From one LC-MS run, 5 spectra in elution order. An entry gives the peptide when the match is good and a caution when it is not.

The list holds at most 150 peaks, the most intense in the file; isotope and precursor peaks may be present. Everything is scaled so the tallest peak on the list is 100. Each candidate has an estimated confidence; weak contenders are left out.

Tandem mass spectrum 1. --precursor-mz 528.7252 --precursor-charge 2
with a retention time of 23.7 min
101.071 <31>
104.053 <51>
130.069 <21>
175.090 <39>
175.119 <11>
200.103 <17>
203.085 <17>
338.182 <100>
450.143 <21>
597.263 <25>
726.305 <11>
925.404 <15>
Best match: MAQESGDYR, probability 99%
Elemental formula: C42H65N13O17S
Bond coverage: 6 of 8
Peptide ends: one end was not made by the enzyme
Order not shown by the fragments: S5-D7
Marked peaks: 175.119 is y1 +R; 338.182 is y2 +Y; 597.263 is y5 +SGD; 726.305 is y6 +E; 925.404 is y8 +AQ; 203.085 is b2 +MA; 175.090 is a2; 200.103 is internal-AQ; 101.071 is imm Q; 104.053 is imm M

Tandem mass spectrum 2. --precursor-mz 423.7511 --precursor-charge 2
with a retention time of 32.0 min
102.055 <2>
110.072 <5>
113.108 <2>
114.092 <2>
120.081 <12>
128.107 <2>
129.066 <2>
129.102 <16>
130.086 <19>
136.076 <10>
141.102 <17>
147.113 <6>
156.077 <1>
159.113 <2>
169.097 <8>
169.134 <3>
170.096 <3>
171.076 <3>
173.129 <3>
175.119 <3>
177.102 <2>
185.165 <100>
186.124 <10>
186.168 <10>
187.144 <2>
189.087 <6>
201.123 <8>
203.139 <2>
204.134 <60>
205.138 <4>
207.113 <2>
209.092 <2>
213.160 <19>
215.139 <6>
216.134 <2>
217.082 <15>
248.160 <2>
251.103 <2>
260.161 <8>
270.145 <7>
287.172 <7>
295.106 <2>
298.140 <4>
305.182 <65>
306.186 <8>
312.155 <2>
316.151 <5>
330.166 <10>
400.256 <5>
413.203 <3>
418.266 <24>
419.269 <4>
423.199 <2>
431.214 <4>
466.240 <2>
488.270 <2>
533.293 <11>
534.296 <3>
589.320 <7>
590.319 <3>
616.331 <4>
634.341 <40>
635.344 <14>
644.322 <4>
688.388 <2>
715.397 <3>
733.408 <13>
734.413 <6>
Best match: no peptide assigned

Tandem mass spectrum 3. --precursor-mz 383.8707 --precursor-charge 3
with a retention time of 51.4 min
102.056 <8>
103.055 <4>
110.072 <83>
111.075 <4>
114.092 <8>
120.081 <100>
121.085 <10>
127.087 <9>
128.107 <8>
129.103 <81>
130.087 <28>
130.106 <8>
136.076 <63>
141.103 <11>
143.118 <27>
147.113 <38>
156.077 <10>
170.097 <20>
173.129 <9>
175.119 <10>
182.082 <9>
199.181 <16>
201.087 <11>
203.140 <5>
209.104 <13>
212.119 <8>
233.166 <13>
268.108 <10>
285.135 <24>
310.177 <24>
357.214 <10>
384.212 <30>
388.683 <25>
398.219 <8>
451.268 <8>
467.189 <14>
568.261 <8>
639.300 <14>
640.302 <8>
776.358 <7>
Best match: LLFHAEEYK, probability 99%
Elemental formula: C55H80N12O15
Bond coverage: 5 of 8
Peptide ends: one end was not made by the enzyme
Order not shown by the fragments: L1-F3
Marked peaks: 147.113 is y1 +K; 310.177 is y2 +Y; 568.261 is y4 +EE; 639.300 is y5 +A; 776.358 is y6 +H; 388.683 is y6^2; 129.103 is y1-H2O; 130.087 is y1-NH3; 199.181 is a2; 201.087 is internal-AE; 209.104 is internal-HA; 285.135 is internal-FH; 398.219 is internal-LFH; 467.189 is internal-HAEE; 102.056 is imm E; 110.072 is imm H; 120.081 is imm F; 136.076 is imm Y; 111.075 is imm H iso1; 121.085 is imm F iso1; 130.106 is y1-H2O iso1; 640.302 is y5 iso1

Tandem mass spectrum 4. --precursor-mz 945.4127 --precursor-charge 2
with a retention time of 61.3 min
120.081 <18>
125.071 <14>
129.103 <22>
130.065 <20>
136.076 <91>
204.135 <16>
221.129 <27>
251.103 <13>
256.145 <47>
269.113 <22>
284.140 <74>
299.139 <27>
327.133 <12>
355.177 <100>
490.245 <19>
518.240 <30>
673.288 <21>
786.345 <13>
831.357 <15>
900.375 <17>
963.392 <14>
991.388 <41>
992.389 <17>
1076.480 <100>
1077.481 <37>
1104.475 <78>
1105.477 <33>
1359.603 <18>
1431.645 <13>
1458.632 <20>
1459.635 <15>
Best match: SGAGREDSAC(+57.02)IPWAYYS, probability 90%
Elemental formula: C82H116N22O28S
Bond coverage: 6 of 16
Peptide ends: one end was not made by the enzyme
Order not shown by the fragments: S1-D7, S8-A9, P12-A14, Y16-S17
Marked peaks: 269.113 is y2 +YS; 786.345 is y6; 673.288 is b7; 831.357 is b9 +SA; 991.388 is b10 +C(+57.02); 1104.475 is b11 +I; 1458.632 is b14 +PWA; 251.103 is y2-H2O; 963.392 is a10; 1076.480 is a11; 355.177 is internal-PWA; 518.240 is internal-PWAY; 136.076 is imm Y; 992.389 is b10 iso1; 1077.481 is a11 iso1; 1105.477 is b11 iso1; 1459.635 is b14 iso1

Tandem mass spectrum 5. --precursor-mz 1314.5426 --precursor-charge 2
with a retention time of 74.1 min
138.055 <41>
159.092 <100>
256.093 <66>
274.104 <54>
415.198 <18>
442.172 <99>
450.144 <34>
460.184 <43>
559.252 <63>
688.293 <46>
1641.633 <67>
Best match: (+57.02)-DTWVELWPEADEC(+57.02)QDEEYEK, probability 40%; another sequence or form, probability 60%
Marked peaks: 1641.633 is y13; 274.104 is b2 +(+57.02)-DT; 460.184 is b3 +W; 559.252 is b4 +V; 688.293 is b5 +E; 256.093 is b2-H2O; 442.172 is b3-H2O; 415.198 is internal-WVE; 159.092 is imm W

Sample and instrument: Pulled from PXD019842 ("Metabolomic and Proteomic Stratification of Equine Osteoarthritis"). Sampled organism(s): Equus caballus. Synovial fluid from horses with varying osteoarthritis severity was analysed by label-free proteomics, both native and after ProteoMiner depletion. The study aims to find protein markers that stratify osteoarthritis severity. Sample details: material: synovial fluid; extract: ProteoMiner depleted. Proteins were proteolysed with trypsin. Spectrometer: Q Exactive.